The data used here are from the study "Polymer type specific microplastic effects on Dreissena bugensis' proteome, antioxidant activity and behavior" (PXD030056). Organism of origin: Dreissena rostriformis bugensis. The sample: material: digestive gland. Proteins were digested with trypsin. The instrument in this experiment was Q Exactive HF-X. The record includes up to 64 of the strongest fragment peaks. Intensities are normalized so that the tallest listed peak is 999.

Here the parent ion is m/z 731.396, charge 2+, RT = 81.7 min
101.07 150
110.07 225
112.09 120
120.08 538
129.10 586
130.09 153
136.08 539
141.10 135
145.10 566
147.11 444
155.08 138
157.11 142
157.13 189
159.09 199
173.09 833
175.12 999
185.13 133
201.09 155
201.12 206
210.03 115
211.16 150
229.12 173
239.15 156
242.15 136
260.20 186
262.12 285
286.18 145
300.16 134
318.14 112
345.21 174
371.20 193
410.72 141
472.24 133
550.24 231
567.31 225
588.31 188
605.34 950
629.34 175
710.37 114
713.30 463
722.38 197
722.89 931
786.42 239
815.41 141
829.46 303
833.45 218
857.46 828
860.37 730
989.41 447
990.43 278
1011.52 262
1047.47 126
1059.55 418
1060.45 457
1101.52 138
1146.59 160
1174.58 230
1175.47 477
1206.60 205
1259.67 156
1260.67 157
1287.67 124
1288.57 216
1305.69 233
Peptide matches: {"RVFPEVEPGYLR": 0.99}
Modified residues: none
Matched intensity: 43%
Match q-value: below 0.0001
Order not fixed by the main ion series: P4-E5, V6-E7, P8-G9
Assigned peaks:
175.12 y1
605.34 y5
722.89 parent-NH3++
857.46 b7
136.08 immonium Y
120.08 immonium F
1059.55 y9
829.46 a7
1011.52 b9
1305.69 y11
1174.58 b10
833.45 y7
1206.60 y10
722.38 parent-H2O++
588.31 y5-NH3
629.34 b5
1146.59 a10
239.15 b2-NH3
157.11 y1-H2O
1287.67 b11
112.09 immonium R-NH3
318.14 PGY internal